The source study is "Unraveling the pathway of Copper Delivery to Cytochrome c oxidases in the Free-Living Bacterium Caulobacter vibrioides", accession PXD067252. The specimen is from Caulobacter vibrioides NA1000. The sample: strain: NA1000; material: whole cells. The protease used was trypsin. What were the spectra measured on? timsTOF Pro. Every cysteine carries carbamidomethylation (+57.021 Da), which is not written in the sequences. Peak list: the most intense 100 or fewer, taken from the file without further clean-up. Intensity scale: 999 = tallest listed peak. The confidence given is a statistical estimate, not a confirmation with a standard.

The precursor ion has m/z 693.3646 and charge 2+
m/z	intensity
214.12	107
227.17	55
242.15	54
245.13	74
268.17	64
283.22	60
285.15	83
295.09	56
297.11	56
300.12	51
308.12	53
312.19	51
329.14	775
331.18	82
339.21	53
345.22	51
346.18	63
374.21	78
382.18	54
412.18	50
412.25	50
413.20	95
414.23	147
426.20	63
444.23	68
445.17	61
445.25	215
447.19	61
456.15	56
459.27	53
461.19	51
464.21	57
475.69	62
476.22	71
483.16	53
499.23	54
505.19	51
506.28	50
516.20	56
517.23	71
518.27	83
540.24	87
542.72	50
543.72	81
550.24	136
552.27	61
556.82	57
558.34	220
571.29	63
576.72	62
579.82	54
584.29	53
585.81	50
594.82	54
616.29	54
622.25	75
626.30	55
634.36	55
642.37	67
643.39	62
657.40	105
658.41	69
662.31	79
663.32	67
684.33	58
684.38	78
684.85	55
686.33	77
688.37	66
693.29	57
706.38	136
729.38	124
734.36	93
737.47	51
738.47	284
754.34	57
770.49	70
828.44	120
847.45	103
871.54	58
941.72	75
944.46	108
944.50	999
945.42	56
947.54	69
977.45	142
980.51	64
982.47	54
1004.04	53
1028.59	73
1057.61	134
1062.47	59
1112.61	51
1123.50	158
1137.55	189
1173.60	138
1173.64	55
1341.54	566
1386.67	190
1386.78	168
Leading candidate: NVDIPLAINTCR, probability 99%
Molecular formula: C58H100N18O19S | Calculated mass: 1384.7133 Da | Precursor mass error: +1.0 ppm | Matched intensity: 24% | Cleavages seen: 6 of 11 | Protein: NADP+-dependent gamma-glutamyl-gamma-aminobutyraldehyde dehydrogenase (CCNA_03243, A0A0H3CB65) | Location: 119-130 | Species: Caulobacter vibrioides | Observed mass: 1384.715 Da
Peak identities:
b2 214.12
b3 329.14
y4 550.24
b6-H2O 634.36
precursor-NH3²⁺ 684.85
b7-NH3 706.38
y6 734.36
y7 847.45
y8 944.50
Apparently also in the isolation window: SLGTGNTLALLNGR (2+, m/z 693.89): y3 346.18, y4 459.27, y6 643.39, y10 1028.59